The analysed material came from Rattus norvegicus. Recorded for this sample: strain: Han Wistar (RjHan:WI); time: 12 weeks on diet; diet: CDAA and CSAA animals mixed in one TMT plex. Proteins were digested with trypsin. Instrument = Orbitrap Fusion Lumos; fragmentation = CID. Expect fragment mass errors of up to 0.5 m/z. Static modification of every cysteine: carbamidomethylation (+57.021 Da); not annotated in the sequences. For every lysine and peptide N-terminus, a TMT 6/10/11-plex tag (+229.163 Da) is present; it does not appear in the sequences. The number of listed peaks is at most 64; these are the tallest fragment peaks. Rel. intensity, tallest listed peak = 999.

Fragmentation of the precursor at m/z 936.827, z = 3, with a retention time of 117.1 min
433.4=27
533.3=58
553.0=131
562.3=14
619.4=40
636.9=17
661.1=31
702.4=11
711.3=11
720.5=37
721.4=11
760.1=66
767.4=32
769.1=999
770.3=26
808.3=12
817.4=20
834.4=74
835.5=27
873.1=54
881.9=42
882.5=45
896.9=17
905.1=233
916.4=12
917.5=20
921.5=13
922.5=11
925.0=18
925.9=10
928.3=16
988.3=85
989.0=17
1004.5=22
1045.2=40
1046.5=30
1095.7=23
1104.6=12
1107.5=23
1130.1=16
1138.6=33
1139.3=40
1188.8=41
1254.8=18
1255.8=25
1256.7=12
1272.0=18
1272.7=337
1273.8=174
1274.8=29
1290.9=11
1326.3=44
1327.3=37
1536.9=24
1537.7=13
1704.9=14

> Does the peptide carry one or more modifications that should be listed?
No, none.

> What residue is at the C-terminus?
Lysine, K.

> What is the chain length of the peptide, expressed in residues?
Length: 20 residues.

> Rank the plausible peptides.
1) TSDVKDSETDPELVNTGEGK, probability 99%

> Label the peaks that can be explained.
433.4: y2, 562.3: y3, 619.4: y4, 720.5: y5, 834.4: y6, 1046.5: y8, 1272.7: y10, 1704.9: y14, 1138.6: y17^2, 533.3: b3, 1104.6: b6, 553.0: b6^2, 661.1: b8^2, 1536.9: b10, 769.1: b10^2, 881.9: b12^2, 988.3: b14^2, 1045.2: b15^2, 1095.7: b16^2, 1188.8: b18^2, 1255.8: y10-NH3, 873.1: b12-H2O^2, 721.4: y5 M+1, 835.5: y6 M+1, 1256.7: y10-NH3 M+1, 1273.8: y10 M+1, 1537.7: b10 M+1

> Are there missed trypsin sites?
No cut occurred after K5, so the count is 1.

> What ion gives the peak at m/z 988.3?
Ion b14^2 is the peak at m/z 988.3: the first 14 residues (TSDVKDSETDPELV), charge 2+.

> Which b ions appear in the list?
b3, b6, b8, b10, b12, b14, b15, b16 and b18.

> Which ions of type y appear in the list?
y2, y3, y4, y5, y6, y8, y10, y14 and y17.